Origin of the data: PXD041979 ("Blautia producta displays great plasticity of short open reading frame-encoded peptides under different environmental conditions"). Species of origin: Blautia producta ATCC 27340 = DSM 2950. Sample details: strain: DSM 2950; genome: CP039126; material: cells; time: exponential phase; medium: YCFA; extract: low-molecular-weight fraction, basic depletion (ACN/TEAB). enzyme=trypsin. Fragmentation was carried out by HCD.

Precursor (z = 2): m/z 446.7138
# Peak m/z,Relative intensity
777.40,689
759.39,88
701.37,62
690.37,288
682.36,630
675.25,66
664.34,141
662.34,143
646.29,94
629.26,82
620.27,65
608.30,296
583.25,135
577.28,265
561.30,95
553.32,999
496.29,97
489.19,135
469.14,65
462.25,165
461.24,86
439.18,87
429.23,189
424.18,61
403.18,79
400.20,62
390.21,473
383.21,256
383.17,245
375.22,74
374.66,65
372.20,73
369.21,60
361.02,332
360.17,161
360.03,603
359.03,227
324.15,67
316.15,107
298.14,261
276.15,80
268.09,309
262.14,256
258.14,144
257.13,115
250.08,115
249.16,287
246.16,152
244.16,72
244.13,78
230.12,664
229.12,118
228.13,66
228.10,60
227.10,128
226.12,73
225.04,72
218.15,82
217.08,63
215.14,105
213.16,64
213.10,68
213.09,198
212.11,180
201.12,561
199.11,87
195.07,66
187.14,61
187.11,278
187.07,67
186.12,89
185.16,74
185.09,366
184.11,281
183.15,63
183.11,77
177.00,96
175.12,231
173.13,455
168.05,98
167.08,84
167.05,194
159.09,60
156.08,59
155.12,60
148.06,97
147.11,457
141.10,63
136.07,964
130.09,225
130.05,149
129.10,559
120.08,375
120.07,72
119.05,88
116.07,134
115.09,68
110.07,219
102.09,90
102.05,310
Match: TDVSLDDK [90%]
Theoretical neutral mass: 891.4185 Da
Intensity explained: 12%
Bonds covered: 5 of 7
Species: Blautia producta
Measured neutral mass: 891.413 Da
Residues whose order the peaks leave open: T1-D2, L5-D6
Annotation:
ion	m/z
y1-H2O	129.10
y1-NH3	130.09
y1	147.11
b2	217.08
y2-H2O	244.13
y2	262.14
b3-H2O	298.14
b3	316.15
b4	403.18
y5	577.28